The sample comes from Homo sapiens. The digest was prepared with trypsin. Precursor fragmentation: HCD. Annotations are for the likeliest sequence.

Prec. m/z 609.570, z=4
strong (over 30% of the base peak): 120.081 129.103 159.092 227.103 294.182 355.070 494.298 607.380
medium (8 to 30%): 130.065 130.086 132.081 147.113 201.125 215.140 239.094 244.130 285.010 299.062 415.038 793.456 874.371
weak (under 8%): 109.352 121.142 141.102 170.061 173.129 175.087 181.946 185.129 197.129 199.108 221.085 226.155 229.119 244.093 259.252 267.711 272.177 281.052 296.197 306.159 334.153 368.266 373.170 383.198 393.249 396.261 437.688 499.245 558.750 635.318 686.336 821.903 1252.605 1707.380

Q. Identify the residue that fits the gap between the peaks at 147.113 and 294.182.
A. The match is phenylalanine (F): gap 147.069, residue mass 147.068.

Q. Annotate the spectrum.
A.
Imm-F: 120.081
y1-H2O+: 129.103
y1-NH3+: 130.086
y1+: 147.113
Imm-W: 159.092
internal TV-CO: 173.129
y3++: 197.129
internal TV: 201.125
internal LT: 215.140
internal PK: 226.155
b2-NH3+: 227.103
b2+: 244.130
y2+: 294.182
internal FW-CO: 306.159
internal FW: 334.153
b3+: 373.170
y3+: 393.249
internal PKGI: 396.261
b7++: 437.688
y4+: 494.298
b13+++: 499.245
y5+: 607.380
b11++: 635.318
y6+: 793.456
b14++: 821.903
b7+: 874.371
b11-NH3+: 1252.605

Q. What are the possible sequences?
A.
  KDEEKEDPKGIPEFWLTVFK (99%)